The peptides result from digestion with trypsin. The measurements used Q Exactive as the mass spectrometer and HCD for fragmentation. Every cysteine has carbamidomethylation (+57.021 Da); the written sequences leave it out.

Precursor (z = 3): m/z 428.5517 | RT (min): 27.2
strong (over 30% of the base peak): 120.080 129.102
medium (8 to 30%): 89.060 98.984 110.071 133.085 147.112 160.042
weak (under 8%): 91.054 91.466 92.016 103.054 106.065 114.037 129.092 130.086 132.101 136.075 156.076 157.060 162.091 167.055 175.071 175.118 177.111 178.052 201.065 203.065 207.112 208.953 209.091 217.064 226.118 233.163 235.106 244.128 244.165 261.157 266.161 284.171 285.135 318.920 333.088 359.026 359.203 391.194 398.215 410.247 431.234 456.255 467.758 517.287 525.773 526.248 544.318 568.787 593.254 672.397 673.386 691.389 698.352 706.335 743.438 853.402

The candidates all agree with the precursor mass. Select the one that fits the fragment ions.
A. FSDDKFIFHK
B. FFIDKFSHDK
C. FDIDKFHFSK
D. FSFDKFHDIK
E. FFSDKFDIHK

A: FSDDKFIFHK.

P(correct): 0.99
Annotated peaks: 110.071: Imm-H, 120.080: Imm-F, 129.102: y1-H2O, 130.086: y1-NH3, 147.112: y1, 175.071: internal SD-CO, 203.065: internal SD, 207.112: a2, 233.163: internal FI-CO, 235.106: b2, 244.128: internal DK, 261.157: internal FI, 266.161: y2-H2O, 284.171: y2, 285.135: internal FH, 391.194: internal DKF, 398.215: internal IFH, 410.247: y6^2, 431.234: y3, 467.758: y7^2, 544.318: y4, 568.787: y9^2, 593.254: b5, 691.389: y5, 853.402: b7